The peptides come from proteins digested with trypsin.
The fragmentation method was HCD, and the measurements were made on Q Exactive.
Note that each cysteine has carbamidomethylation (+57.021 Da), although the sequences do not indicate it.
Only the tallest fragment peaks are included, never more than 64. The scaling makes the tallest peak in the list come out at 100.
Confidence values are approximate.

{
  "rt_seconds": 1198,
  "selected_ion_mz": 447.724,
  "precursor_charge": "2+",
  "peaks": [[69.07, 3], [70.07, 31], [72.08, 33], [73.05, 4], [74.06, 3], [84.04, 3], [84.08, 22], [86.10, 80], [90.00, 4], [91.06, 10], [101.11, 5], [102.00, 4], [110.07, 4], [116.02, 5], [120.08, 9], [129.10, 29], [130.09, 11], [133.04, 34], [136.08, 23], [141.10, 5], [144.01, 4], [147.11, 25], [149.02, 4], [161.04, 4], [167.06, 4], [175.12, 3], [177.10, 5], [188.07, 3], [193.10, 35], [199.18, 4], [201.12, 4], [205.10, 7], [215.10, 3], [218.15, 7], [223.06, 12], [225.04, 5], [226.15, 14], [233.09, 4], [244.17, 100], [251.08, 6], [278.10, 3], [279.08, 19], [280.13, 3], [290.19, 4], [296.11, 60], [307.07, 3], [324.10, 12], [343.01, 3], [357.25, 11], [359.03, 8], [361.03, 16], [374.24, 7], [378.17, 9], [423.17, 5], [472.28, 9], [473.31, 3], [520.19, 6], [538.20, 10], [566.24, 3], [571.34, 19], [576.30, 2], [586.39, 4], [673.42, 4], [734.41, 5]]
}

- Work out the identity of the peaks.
  147.11 y1 +K, 244.17 y2 +P, 357.25 y3 +I, 472.28 y4 +D, 571.34 y5 +V, 734.41 y6 +Y, 324.10 b2 +CY, 423.17 b3 +V, 538.20 b4 +D, 129.10 y1-H2O, 130.09 y1-NH3, 226.15 y2-H2O, 520.19 b4-H2O, 133.04 a1, 296.11 a2, 215.10 internal VD, 378.17 internal YVD, 70.07 Imm-P, 72.08 Imm-V, 84.08 Imm-K-NH3, 86.10 Imm-L/I, 101.11 Imm-K, 136.08 Imm-Y

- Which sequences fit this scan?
  CYVDIPK, near certain

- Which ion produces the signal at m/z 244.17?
  The ion y2 gives the peak at m/z 244.17; it corresponds to the last 2 residues (PK), charge 1+.

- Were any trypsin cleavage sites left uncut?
  Zero missed sites.

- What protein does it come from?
  S-adenosylmethionine synthase (metK, A3DHM4, Acetivibrio thermocellus), residues 61 to 67; number of other genes with the same peptide: 2.

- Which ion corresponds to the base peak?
  m/z 244.17 represents y2, namely the last 2 residues (PK), charge 1+.